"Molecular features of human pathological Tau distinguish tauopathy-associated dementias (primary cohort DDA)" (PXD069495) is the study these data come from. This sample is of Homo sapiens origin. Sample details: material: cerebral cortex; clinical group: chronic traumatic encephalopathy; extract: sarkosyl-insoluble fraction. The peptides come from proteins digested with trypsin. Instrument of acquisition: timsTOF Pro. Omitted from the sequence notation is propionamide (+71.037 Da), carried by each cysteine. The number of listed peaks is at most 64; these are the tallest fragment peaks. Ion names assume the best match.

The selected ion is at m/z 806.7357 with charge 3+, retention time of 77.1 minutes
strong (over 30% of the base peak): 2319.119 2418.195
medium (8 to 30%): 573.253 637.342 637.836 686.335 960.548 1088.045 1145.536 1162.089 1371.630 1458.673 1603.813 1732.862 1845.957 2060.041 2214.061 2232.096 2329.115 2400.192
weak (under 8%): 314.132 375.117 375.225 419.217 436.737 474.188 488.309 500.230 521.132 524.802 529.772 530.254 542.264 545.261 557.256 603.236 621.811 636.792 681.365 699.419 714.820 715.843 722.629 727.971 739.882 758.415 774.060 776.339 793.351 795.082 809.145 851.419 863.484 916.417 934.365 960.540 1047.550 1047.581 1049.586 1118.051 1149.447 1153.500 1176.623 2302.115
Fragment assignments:
2418.195	prec
2319.119	y21
2232.096	y20
1845.957	y16
1371.630	b13
1458.673	b14
637.342	y11^2
1603.813	y14
1145.536	b11
1732.862	y15
686.335	b7
2214.061	y20-H2O
573.253	b6
2060.041	y18
1088.045	y19^2
960.540	y8
1047.581	y9
863.484	y7
2302.115	y21-NH3
916.417	b17^2
375.117	internal-SGDD
1176.623	y10
488.309	y4
474.188	b5
545.261	a6
375.225	y3
ID: VSGDDVIEKDSPESPFEVIIDK [confident, 99%]
Modifications: none
Molecular formula: C106H168N24O40
Calculated monoisotopic mass: 2417.1850 Da
Precursor error: +0.1 ppm
Matched intensity: 67%
Cleavages seen: 16 of 21
Order not shown by the fragments: K9-S11, F16-E17, I20-K22